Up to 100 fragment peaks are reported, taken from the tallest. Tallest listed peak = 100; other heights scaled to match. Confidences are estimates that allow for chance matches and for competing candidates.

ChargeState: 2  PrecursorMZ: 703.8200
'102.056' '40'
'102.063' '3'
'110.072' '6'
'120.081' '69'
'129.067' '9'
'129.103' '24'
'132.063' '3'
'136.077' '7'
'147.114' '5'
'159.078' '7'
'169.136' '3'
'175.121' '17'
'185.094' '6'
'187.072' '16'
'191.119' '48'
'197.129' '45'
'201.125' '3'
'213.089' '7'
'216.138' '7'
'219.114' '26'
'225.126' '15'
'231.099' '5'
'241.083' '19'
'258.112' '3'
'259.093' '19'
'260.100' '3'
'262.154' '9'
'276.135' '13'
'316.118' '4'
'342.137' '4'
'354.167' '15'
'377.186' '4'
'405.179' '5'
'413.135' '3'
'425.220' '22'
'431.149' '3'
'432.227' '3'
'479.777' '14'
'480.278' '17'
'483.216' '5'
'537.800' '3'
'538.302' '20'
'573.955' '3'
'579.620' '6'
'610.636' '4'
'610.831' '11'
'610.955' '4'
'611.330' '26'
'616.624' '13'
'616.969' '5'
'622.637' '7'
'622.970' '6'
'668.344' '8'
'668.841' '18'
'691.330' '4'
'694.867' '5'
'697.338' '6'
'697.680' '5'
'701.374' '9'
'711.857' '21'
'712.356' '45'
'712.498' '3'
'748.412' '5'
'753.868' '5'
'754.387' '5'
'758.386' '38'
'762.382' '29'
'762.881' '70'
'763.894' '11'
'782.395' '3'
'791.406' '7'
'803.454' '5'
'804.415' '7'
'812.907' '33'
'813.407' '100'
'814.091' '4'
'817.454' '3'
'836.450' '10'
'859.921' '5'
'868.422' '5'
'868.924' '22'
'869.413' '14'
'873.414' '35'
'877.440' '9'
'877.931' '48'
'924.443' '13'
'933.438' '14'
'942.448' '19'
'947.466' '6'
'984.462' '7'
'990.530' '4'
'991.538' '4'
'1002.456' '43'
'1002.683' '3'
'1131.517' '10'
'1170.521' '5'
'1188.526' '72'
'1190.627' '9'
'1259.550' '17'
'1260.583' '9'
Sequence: FAGEEDGYIYSR (prob. 99%)
PTMs: none
Intensity explained: 34%
Taxon: Acididesulfobacillus acetoxydans
Precursor neutral mass: 1405.625 Da
Fragment matches: 175.121 (y1), 262.154 (y2), 425.220 (y3), 538.302 (y4), 701.374 (y5), 758.386 (y6), 873.414 (y7), 1002.456 (y8), 1188.526 (y10), 1259.550 (y11), 219.114 (b2), 276.135 (b3), 405.179 (b4), 1170.521 (y10-H2O), 191.119 (a2), 377.186 (a4), 258.112 (int(AGE)), 316.118 (int(GEE)), 102.056 (immonium E), 120.081 (immonium F), 136.077 (immonium Y)

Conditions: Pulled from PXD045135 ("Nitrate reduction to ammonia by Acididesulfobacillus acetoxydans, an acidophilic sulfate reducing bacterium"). Sample from Acididesulfobacillus acetoxydans. Recorded for this sample: strain: DSM 29876; material: cells; medium: anoxic basal medium with glycerol and yeast extract; time: mid-exponential phase; treatment: nitrate as electron acceptor (20 mM nitrate). Proteolysis: trypsin. Precursors were fragmented using HCD; instrument: Orbitrap Exploris 480.